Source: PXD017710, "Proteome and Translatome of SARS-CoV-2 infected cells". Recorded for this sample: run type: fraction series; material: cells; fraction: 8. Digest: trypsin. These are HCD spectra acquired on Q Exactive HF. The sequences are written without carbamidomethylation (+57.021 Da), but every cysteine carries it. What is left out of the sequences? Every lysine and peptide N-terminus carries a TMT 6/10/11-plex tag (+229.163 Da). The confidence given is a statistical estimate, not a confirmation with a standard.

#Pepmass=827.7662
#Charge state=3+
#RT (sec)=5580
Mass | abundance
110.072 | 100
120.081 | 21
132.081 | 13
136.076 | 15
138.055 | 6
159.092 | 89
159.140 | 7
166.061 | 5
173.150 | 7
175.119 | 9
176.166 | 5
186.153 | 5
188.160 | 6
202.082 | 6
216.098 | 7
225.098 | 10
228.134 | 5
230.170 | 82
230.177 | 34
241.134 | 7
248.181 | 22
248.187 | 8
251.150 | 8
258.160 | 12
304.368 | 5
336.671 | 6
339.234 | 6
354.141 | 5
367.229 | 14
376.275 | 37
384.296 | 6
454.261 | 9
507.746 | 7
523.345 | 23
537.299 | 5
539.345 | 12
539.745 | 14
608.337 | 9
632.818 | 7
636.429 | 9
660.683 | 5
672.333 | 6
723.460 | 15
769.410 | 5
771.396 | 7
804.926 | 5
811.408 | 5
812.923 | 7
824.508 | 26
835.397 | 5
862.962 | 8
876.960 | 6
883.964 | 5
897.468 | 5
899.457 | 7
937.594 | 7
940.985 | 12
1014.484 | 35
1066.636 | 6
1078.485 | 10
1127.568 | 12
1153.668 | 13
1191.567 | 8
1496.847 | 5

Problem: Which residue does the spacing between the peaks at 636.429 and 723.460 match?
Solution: Difference 87.031, in line with serine (S) (residue mass 87.032).

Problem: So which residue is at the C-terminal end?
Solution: Residue: lysine (K).

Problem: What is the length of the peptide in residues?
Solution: The peptide has 17 residues.

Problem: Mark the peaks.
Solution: 376.275: y1, 523.345: y2, 636.429: y3, 723.460: y4, 824.508: y5, 937.594: y6, 1066.636: y7, 1153.668: y8, 367.229: b1, 454.261: b2, 672.333: b4, 336.671: b4^2, 835.397: b5, 1078.485: b7, 539.745: b7^2, 1191.567: b8, 537.299: b3-64, 608.337: b4-64, 771.396: b5-64, 899.457: b6-64, 1014.484: b7-64, 1127.568: b8-64, 339.234: a1, 225.098: int. HS, 251.150: int. LH, 354.141: int. HSE, 110.072: imm(H), 120.081: imm(F), 136.076: imm(Y), 230.170: intact tag

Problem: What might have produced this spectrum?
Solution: HSM[Oxidation]AYQDLHSEITSLFK, probability 99%

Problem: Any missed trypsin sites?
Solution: None were missed.

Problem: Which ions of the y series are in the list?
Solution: y1, y2, y3, y4, y5, y6, y7 and y8.

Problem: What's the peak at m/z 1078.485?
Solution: At m/z 1078.485: b7, corresponding to the first 7 residues (HSMAYQD), charge 1+.